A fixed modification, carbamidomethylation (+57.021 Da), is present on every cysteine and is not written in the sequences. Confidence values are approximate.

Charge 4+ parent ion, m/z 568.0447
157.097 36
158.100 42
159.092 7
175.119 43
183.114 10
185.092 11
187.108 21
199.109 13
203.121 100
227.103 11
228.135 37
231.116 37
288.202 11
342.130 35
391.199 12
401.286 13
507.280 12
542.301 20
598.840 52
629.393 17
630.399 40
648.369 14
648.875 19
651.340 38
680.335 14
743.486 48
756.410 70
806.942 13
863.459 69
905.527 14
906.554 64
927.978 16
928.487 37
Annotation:
y1	175.119
y9^2+	542.301
y10^2+	598.840
y11^2+	648.369
y13^2+	756.410
y15^2+	863.459
y16^2+	927.978
y17^3+	651.340
b2	231.116
a2	203.121
internal-SP-CO	157.097
internal-SP	185.092
internal-VS	187.108
internal-PE-CO	199.109
internal-PE	227.103
internal-PED	342.130
y11^2+ 13C	648.875
Top candidate: MVSPEDVSEVLAHIGTCLRR
Conf.: very likely
Modifications: only the fixed ones
Elemental formula: C95H161N29O31S2
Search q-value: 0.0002
Protein match: F-actin-uncapping protein LRRC16A (Carmil1, Q6EDY6)
Residues: 97-116
Organism: Mus musculus
Order not fixed by the main ion series: M1-V2, D6-V7, S8-E9, A12-R19

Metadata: The sample was taken from Mus musculus. The study asks how glucose availability shapes the cargo of extracellular vesicles released by gastric cancer cells. GAN-KP mouse gastric cancer cells were cultured in normal glucose, high glucose or long-term high glucose (a model of chronic diabetes), and EVs from the conditioned media were profiled by proteomics and transcriptomics. Digest: trypsin. The experiment used Q Exactive as its mass spectrometer.